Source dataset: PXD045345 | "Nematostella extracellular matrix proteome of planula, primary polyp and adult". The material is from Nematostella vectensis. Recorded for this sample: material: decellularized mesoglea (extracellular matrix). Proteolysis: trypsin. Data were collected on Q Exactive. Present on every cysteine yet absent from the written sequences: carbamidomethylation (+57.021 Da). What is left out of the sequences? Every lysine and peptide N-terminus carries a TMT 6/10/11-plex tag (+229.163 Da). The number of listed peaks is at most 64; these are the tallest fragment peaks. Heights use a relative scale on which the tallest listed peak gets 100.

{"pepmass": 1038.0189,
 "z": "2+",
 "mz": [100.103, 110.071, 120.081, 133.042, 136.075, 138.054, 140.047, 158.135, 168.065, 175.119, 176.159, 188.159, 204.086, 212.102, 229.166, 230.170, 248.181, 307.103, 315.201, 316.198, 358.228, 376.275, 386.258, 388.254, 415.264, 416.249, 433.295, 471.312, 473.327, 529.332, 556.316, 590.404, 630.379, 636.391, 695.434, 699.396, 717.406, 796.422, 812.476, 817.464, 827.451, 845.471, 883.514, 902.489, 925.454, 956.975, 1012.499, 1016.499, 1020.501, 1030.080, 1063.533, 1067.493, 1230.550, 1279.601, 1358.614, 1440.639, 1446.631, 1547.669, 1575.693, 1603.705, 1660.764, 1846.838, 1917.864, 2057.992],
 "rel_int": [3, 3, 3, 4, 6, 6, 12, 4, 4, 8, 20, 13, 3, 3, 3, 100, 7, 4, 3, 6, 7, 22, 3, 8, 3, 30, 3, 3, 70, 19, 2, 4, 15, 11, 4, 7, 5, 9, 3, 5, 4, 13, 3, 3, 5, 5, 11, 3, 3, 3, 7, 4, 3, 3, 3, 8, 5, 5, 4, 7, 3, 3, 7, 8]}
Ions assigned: 376.275 y1 +K; 473.327 y2 +P; 636.391 y3 +Y; 796.422 y4 +C; 925.454 y5 +E; 1012.499 y6 +S; 1230.550 y7 +W[+31.9898]; 1358.614 y8 +Q; 416.249 b1 +W; 529.332 b2 +L; 630.379 b3 +T; 717.406 b4 +S; 845.471 b5 +Q; 1063.533 b6 +W[+31.9898]; 1279.601 b8 +SE; 699.396 b4-H2O; 827.451 b5-H2O; 388.254 a1; 133.042 imm. C(cam); 136.075 imm. Y; 230.170 cleaved tag
Top candidate: WLTSQW[+31.9898]SECYPK
Estimated confidence: 0.90
PTMs: dioxidation on W6; Elemental formula: C89[13C]8H141N19[15N]2O27S; Precursor mass error: -0.1 ppm; Cleavages seen: 11 of 11; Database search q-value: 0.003; From protein: PLAC domain-containing protein (NEMVEDRAFT_v1g99266, A7RZX8); Location: 369-380; Protein's organism: Nematostella vectensis; Measured neutral mass: 2074.023 Da; Stretches of unproven order: none